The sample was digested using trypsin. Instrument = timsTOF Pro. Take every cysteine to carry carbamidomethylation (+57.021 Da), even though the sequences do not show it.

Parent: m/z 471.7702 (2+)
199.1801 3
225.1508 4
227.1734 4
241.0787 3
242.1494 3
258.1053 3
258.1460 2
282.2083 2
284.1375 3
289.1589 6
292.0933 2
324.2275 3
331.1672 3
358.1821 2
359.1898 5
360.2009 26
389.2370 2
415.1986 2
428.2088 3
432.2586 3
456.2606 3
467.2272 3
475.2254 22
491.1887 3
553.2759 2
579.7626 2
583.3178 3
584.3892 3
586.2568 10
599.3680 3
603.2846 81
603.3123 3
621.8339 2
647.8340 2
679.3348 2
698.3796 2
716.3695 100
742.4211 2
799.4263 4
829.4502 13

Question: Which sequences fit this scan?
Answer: LIIQDAGGR
Posterior probability: 99%

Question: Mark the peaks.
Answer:
| m/z | ion |
|---|---|
| 199.1801 | a2 |
| 227.1734 | b2 |
| 242.1494 | internal IQ |
| 289.1589 | y3 |
| 360.2009 | y4 |
| 475.2254 | y5 |
| 586.2568 | y6-NH3 |
| 603.2846 | y6 |
| 716.3695 | y7 |
| 829.4502 | y8 |

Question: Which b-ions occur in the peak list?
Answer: b2.

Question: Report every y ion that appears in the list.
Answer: y3, y4, y5, y6, y7 and y8.